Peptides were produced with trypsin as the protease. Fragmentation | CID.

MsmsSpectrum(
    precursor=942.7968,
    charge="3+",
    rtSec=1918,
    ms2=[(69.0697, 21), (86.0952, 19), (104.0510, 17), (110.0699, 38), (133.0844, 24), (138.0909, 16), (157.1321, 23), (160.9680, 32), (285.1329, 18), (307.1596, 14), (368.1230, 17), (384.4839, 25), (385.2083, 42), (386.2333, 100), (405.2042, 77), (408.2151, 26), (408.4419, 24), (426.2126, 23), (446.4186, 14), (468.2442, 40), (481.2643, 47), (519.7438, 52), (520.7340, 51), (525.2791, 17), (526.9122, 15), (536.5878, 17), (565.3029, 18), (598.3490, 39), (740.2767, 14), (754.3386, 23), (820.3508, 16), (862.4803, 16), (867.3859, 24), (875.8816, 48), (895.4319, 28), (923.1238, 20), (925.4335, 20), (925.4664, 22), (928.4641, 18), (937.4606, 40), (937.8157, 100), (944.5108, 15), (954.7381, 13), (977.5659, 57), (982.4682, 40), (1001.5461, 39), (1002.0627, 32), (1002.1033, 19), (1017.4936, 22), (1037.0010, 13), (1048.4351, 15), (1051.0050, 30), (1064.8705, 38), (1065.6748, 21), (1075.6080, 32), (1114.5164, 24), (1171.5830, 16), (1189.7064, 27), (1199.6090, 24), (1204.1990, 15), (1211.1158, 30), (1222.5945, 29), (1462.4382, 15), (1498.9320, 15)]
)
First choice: (+43.01)-IVETLQHIVLNNQQDFHDDVSYR 0.40
Ions assigned:
  86.0952 L/I immonium
  110.0699 H immonium
  385.2083 b3
  468.2442 b4-H2O
  519.7438 y8^2+
  754.3386 y6
  867.3859 y14-NH3^2+
  875.8816 y14^2+
  925.4335 y15^2+
  1114.5164 y18^2+
  1189.7064 b10